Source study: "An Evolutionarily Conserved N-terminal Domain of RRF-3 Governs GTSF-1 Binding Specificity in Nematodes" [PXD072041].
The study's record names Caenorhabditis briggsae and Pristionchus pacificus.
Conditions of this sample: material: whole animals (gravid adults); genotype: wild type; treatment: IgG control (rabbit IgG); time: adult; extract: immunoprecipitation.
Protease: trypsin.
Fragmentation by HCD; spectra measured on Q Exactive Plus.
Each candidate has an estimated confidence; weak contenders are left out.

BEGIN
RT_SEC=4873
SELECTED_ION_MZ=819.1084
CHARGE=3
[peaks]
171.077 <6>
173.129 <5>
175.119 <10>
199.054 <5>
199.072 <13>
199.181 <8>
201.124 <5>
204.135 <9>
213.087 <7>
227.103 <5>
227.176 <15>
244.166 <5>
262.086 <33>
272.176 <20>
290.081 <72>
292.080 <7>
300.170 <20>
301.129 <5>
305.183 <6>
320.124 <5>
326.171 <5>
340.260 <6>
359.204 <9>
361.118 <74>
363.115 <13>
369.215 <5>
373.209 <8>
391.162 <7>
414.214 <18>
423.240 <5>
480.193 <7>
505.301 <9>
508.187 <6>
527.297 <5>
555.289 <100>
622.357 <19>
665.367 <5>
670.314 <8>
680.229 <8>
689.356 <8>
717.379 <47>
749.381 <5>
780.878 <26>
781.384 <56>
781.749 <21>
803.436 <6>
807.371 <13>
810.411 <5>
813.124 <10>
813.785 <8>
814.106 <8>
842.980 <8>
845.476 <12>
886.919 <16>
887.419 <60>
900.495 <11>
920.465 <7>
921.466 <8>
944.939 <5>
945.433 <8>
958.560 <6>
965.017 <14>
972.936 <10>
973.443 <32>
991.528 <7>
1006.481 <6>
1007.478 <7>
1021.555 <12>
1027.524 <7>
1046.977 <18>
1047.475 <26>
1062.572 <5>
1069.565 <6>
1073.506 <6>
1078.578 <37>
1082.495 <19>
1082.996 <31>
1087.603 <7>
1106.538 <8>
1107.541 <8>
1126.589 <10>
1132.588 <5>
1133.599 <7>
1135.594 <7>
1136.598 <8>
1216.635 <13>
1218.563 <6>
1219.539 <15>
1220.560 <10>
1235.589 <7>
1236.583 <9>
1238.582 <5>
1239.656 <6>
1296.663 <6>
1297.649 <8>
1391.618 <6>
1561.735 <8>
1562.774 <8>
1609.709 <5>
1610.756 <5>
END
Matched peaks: y2 = 204.14; y3 = 305.18; y5 = 505.30; y7 = 717.38; y8 = 845.48; y8++ = 423.24; y9 = 958.56; y10 = 1087.60; y11 = 1216.64; y12++ = 665.37; y15++ = 842.98; y16++ = 900.50; y17++ = 965.02; y18++ = 1021.56; y19++ = 1078.58; b2 = 300.17; b3 = 414.21; b4 = 527.30; b8 = 1027.52; b9 = 1126.59; b12++ = 749.38; y19-H2O++ = 1069.57; b9-NH3++ = 555.29; a2 = 272.18
Best match: IWNLEDKQVIEELKPDVTTGK
Confidence: confident
Theoretical neutral mass: 2454.3006 Da | Matched intensity: 29% | Protein: Small ribosomal subunit protein RACK1 (WBGene00096829, A0A8R1Y7N3) | Protein's organism: Pristionchus pacificus
Looks chimeric with: C(cam)EAFGDPDPEVEWLHDPGPER (3+, m/z 818.02): y1 = 175.12; b2 = 290.08; b3 = 361.12; b4 = 508.19; y6 = 670.31; y7 = 807.37; y8 = 920.47; y9 = 1106.54; y10 = 1235.59